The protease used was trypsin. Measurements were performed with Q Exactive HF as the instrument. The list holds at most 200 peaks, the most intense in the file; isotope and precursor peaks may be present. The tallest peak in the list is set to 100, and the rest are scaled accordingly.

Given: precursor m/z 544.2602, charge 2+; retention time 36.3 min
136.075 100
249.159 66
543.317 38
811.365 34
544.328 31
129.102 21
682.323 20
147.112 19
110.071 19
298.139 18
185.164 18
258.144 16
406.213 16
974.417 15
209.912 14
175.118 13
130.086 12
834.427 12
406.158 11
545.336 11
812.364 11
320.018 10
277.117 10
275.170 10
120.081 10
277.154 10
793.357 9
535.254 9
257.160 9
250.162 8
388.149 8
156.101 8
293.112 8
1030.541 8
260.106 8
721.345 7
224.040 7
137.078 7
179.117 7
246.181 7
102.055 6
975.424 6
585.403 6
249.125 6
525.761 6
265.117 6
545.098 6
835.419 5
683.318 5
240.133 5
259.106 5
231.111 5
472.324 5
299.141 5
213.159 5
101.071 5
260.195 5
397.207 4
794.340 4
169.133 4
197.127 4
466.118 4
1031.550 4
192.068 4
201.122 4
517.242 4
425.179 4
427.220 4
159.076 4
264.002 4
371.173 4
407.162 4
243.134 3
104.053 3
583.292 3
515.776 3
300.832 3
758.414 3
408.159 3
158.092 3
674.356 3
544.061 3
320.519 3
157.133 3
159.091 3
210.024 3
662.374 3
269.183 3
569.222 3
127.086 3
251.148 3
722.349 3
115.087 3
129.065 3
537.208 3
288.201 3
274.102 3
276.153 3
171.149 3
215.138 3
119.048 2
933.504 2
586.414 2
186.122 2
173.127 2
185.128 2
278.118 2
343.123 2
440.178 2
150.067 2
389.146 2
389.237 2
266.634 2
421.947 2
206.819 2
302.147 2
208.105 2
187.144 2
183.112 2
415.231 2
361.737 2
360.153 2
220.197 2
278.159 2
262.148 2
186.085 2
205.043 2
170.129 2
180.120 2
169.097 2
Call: LYEFEMQK [99%]
Explained intensity: 50%
Cleavages seen: 6 of 7
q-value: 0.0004
Residues the ladder does not order: L1-Y2
Annotation: 101.071: imm(Q), 102.055: imm(E), 104.053: imm(M), 120.081: imm(F), 129.102: y1-H2O, 130.086: y1-NH3, 136.075: imm(Y), 137.078: imm(Y) isotope, 147.112: y1, 249.125: internal EF-CO, 249.159: a2, 250.162: a2 isotope, 257.160: y2-H2O, 258.144: y2-NH3, 259.106: internal EF-H2O, 260.106: internal MQ, 265.117: internal YE-CO, 275.170: y2, 277.117: internal EF, 277.154: b2, 278.118: internal EF isotope, 278.159: b2 isotope, 293.112: internal YE, 388.149: internal EFE-H2O, 389.146: internal EMQ, 406.158: internal EFE, 406.213: y3, 407.162: internal EFE isotope, 408.159: internal FEM, 440.178: internal YEF, 517.242: y4-H2O, 535.254: y4, 569.222: internal YEFE, 682.323: y5, 793.357: y6-H2O, 794.340: y6-NH3, 811.365: y6, 812.364: y6 isotope